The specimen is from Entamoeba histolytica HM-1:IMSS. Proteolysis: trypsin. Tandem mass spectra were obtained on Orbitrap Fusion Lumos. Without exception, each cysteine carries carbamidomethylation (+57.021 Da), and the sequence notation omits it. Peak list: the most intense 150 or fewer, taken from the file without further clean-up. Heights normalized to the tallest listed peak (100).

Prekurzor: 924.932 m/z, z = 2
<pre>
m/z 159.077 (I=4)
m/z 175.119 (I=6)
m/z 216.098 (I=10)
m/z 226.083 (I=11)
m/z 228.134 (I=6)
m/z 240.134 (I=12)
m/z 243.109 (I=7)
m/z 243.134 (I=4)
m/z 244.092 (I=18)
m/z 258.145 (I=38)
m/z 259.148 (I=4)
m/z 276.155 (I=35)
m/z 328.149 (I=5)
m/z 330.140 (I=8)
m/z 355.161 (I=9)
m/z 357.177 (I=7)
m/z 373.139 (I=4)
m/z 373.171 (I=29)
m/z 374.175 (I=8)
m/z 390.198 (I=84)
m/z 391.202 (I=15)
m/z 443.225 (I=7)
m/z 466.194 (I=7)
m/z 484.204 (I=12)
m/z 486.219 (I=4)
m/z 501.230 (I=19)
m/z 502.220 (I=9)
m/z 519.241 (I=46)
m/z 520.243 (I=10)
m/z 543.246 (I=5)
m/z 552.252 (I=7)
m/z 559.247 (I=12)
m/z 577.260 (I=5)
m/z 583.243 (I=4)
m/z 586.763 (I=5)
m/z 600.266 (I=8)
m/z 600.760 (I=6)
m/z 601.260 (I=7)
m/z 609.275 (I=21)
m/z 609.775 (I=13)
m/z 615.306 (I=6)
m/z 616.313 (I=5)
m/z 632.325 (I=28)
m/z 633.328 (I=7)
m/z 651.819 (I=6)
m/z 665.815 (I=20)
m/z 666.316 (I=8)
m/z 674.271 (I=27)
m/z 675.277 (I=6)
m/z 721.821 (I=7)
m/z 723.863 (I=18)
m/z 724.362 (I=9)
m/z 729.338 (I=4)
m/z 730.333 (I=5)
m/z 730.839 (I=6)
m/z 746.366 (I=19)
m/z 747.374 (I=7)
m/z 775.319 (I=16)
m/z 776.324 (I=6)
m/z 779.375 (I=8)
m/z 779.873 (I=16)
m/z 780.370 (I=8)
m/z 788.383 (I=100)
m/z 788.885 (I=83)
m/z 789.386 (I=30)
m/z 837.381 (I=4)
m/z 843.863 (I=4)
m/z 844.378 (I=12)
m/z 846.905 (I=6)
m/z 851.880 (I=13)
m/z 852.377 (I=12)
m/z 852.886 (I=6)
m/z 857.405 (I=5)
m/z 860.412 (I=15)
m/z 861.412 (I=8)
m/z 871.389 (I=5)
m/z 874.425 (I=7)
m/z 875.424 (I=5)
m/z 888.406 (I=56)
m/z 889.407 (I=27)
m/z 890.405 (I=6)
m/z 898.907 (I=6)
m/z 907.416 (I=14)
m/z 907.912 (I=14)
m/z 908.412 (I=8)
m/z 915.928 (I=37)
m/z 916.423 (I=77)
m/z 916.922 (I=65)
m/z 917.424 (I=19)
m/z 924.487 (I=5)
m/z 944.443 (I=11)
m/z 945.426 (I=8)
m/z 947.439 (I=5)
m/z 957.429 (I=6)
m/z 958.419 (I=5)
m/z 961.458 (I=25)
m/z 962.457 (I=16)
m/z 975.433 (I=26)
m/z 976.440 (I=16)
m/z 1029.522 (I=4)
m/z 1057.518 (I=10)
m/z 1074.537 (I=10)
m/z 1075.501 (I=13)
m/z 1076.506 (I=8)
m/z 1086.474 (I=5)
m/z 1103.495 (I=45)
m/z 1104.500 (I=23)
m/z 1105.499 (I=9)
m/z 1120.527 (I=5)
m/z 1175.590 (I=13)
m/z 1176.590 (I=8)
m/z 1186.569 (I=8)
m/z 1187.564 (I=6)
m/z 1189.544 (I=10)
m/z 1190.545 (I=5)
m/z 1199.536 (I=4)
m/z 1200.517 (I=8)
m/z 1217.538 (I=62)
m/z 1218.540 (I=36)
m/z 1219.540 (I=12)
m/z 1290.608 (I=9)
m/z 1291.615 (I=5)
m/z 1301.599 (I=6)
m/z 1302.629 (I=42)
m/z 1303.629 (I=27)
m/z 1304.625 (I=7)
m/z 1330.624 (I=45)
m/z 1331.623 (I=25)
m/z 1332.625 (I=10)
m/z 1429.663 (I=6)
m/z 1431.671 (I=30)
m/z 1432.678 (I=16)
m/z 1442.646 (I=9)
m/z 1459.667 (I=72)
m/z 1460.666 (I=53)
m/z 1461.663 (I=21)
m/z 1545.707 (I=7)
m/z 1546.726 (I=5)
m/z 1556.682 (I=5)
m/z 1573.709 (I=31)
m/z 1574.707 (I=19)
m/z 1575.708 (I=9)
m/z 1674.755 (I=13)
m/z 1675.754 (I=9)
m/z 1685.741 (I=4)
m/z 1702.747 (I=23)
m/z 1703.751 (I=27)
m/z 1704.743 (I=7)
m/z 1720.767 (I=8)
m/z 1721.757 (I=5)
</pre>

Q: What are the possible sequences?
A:
1) ASDERDTLSQNLENEK (99%)

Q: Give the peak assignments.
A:
159.077	b2
216.098	internal SQ
226.083	internal EN-18
228.134	internal NL
243.109	internal QN
243.134	internal LE
244.092	internal EN
258.145	y2-18
259.148	y2-18 iso1
276.155	y2
330.140	internal SQN
357.177	internal NLE
373.171	y3-17
374.175	y3-17 iso1
390.198	y3
391.202	y3 iso1
443.225	internal LSQN
486.219	internal LENE
501.230	y4-18
502.220	y4-17
519.241	y4
520.243	y4 iso1
543.246	b10-18^2+
552.252	b10^2+
559.247	b5
600.266	b11-18^2+
600.760	b11-17^2+
601.260	b11-17^2+ iso1
609.275	b11^2+
609.775	b11^2+ iso1
632.325	y5
633.328	y5 iso1
665.815	b12^2+
666.316	b12^2+ iso1
674.271	b6
675.277	b6 iso1
721.821	b13-17^2+
723.863	y12^2+
724.362	y12^2+ iso1
729.338	y6-17
730.333	b13^2+
730.839	b13^2+ iso1
746.366	y6
747.374	y6 iso1
775.319	b7
776.324	b7 iso1
779.375	y13-18^2+
779.873	y13-17^2+
780.370	y13-17^2+ iso1
788.383	y13^2+
788.885	y13^2+ iso1
789.386	y13^2+ iso2
837.381	y14-17^2+
851.880	b15^2+
852.377	b15^2+ iso1
852.886	b15^2+ iso2
857.405	y7-17
860.412	a8
861.412	a8 iso1
874.425	y7
875.424	y7 iso1
888.406	b8
889.407	b8 iso1
890.405	b8 iso2
915.928	prec-18^2+
916.423	prec-17^2+
916.922	prec-17^2+ iso1
917.424	prec-17^2+ iso2
947.439	a9
957.429	b9-18
958.419	b9-17
961.458	y8
962.457	y8 iso1
975.433	b9
976.440	b9 iso1
1057.518	y9-17
1074.537	y9
1075.501	a10
1076.506	a10 iso1
1086.474	b10-17
1103.495	b10
1104.500	b10 iso1
1105.499	b10 iso2
1175.590	y10
1176.590	y10 iso1
1189.544	a11
1190.545	a11 iso1
1199.536	b11-18
1200.517	b11-17
1217.538	b11
1218.540	b11 iso1
1219.540	b11 iso2
1290.608	y11
1291.615	y11 iso1
1302.629	a12
1303.629	a12 iso1
1304.625	a12 iso2
1330.624	b12
1331.623	b12 iso1
1332.625	b12 iso2
1431.671	a13
1432.678	a13 iso1
1442.646	b13-17
1459.667	b13
1460.666	b13 iso1
1461.663	b13 iso2
1545.707	a14
1556.682	b14-17
1573.709	b14
1574.707	b14 iso1
1575.708	b14 iso2
1674.755	a15
1675.754	a15 iso1
1702.747	b15
1703.751	b15 iso1
1704.743	b15 iso2

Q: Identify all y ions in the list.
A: y2, y3, y4, y5, y6, y7, y8, y9, y10, y11, y12 and y13.